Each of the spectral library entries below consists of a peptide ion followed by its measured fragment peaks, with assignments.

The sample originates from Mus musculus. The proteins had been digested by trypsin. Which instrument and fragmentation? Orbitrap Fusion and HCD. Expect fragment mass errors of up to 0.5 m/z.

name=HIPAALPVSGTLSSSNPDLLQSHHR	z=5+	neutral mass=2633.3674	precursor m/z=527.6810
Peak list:
169.26 ... 3889
175.28 ... 2020 y1
197.35 ... 1891
213.23 ... 1091
223.36 ... 3306 a2
240.31 ... 1142
251.25 ... 6709 b2
252.19 ... 1287
284.34 ... 1031
312.47 ... 1965 y2
313.40 ... 1063
350.86 ... 1556 b7²⁺
353.39 ... 1475
368.55 ... 4563
395.14 ... 1965
424.31 ... 1396
442.36 ... 1409
445.79 ... 1880 y7²⁺
490.42 ... 10000 b5
491.36 ... 3267 b5 iso1
503.51 ... 1514 y8²⁺
536.36 ... 1949 y4
537.37 ... 1434
551.87 ... 9414 y9²⁺
552.61 ... 7910
603.40 ... 7983 b6
604.39 ... 2854 b6 iso1
609.04 ... 2659 y10²⁺
652.55 ... 2710 y11²⁺
678.42 ... 3416 y19³⁺
696.04 ... 3269 y12²⁺
721.67 ... 1274
739.59 ... 4568 y13²⁺
740.50 ... 1390
777.45 ... 1753 y6
778.37 ... 1208
890.49 ... 1500 y7
918.65 ... 2932 y17²⁺
919.53 ... 1356
1102.53 ... 1729 y9
Conf.: almost certain

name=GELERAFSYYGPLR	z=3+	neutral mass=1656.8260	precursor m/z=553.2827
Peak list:
120.28 ... 1207
129.14 ... 1418
136.07 ... 10000 imm(Y)
141.12 ... 1105
159.05 ... 2278 a2
187.07 ... 2328 b2
221.11 ... 1136
223.16 ... 856
299.10 ... 743
303.33 ... 1113 y5²⁺
385.20 ... 2147 y3
388.26 ... 1111
429.20 ... 2417 b4
442.26 ... 8804 y4
443.27 ... 2294 y4 iso1
503.98 ... 1063
505.40 ... 1036
528.26 ... 1353 y9-H2O²⁺ or y13-H2O³⁺
529.25 ... 851
585.31 ... 948 b5
605.31 ... 5806 y5
606.39 ... 1837 y5 iso1
615.31 ... 3081 y10²⁺
639.66 ... 1084
679.96 ... 2632 y11²⁺
683.29 ... 2382
728.32 ... 1453
736.57 ... 9443 y12²⁺
737.42 ... 1621
765.03 ... 2161
768.42 ... 1628 y6
800.49 ... 771
803.43 ... 908 b7
855.47 ... 1605 y7
872.33 ... 1016
890.36 ... 2260 b8
891.30 ... 982 b8 iso1
1025.44 ... 721 a9
1053.45 ... 2593 b9
1054.48 ... 2201 b9 iso1
Conf.: almost certain

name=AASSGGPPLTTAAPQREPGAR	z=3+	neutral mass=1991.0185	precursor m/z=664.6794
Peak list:
129.04 ... 533
143.09 ... 1935 b2
147.09 ... 903
157.01 ... 751
175.08 ... 878 y1
185.08 ... 667
204.10 ... 547
212.18 ... 733 b3-H2O
214.11 ... 550
230.09 ... 1020 b3
299.15 ... 621 b4-H2O
400.24 ... 1465 y4
455.86 ... 598 y8²⁺
489.20 ... 699 y14³⁺
514.69 ... 604
521.51 ... 8931 y15³⁺
534.38 ... 1177
577.39 ... 1063 y11²⁺
591.21 ... 497
627.84 ... 1192 y12²⁺
628.46 ... 1088
659.03 ... 964 parent-H2O³⁺
684.74 ... 1615 y13²⁺
733.09 ... 5762 y14²⁺
734.00 ... 1370
772.79 ... 649
773.55 ... 612
781.71 ... 9790 y15²⁺
782.77 ... 504
810.12 ... 5005 y16²⁺
810.90 ... 1714
838.66 ... 10000 y17²⁺
839.49 ... 2651
882.21 ... 6060 y18²⁺
883.03 ... 1378
907.72 ... 842
916.98 ... 537
925.71 ... 6611 y19²⁺
926.51 ... 1671
965.54 ... 655
Conf.: almost certain

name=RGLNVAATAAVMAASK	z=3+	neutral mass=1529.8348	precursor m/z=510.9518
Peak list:
129.14 ... 2937 a1 or y1-H2O
143.13 ... 1719
147.11 ... 2137 y1
157.05 ... 6973
169.09 ... 2700
173.11 ... 1746
217.12 ... 2925 y2-NH3
226.13 ... 1587
234.10 ... 2781 y2
270.45 ... 1523
305.21 ... 2118 y3
306.25 ... 4446 b6²⁺
364.24 ... 1454
373.12 ... 2069
376.19 ... 3003 y4
383.32 ... 3867 b8-H2O²⁺
404.68 ... 2698
418.93 ... 2734 b9-H2O²⁺
441.16 ... 8252 b4
442.28 ... 1615 b4 iso1
444.33 ... 1399
505.08 ... 3259 parent-H2O³⁺
507.26 ... 4951 y5
540.25 ... 10000 b5
606.40 ... 4548 y6
611.39 ... 6182 b6
654.39 ... 2274 a7
677.36 ... 6265 y7
678.36 ... 2505 y7 iso1
682.36 ... 4324 b7
748.40 ... 3079 y8
749.36 ... 1483 y8 iso1
765.40 ... 2852 b8-H2O
776.39 ... 2319
783.53 ... 1418 b8
849.41 ... 1774 y9
907.49 ... 2502 b10-H2O
920.60 ... 2249 y10
921.55 ... 1318 y10 iso1
925.52 ... 1542 b10
Conf.: almost certain